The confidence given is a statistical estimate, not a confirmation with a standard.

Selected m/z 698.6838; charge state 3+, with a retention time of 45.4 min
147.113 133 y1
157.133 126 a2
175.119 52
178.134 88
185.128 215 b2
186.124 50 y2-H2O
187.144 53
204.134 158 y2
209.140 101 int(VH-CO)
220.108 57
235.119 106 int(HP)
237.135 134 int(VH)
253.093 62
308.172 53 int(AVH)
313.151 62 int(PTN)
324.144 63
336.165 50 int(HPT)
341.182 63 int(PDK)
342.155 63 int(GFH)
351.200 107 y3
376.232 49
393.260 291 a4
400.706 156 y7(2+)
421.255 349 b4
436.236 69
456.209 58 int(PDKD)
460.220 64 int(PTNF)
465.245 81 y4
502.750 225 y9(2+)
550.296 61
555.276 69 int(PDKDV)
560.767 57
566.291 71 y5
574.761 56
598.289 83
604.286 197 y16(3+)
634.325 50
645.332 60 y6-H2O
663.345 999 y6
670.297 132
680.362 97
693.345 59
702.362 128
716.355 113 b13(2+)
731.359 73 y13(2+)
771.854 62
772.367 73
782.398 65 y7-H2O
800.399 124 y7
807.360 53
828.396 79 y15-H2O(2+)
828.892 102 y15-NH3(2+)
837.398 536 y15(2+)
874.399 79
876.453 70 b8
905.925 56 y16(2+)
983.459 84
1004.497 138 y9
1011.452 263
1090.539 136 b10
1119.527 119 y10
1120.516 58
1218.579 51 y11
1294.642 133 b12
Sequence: LAVHPDKDVDGFHPTNFGK
Chance of being right: 0.99
Could also be: none found
Mods: none | Elemental formula: C95H140N26O28 | Precursor mass error: -1.7 ppm | Share of listed intensity explained: 76% | Cleavages seen: 14 of 18 | Neutral mass: 2093.030 Da

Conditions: Sampled organism(s): Maribacter sp. MAR_2009_72. Experimental condition: strain: MAR_2009_72 (DSM 29384); material: cells; medium: HaHa_100V with 0.3 g/L casamino acids; treatment: galactose; dose: 2 g/L; time: harvest at OD600 0.25. Digestion was done with trypsin. The mass spectrometer used was Q Exactive HF, with HCD as the fragmentation method.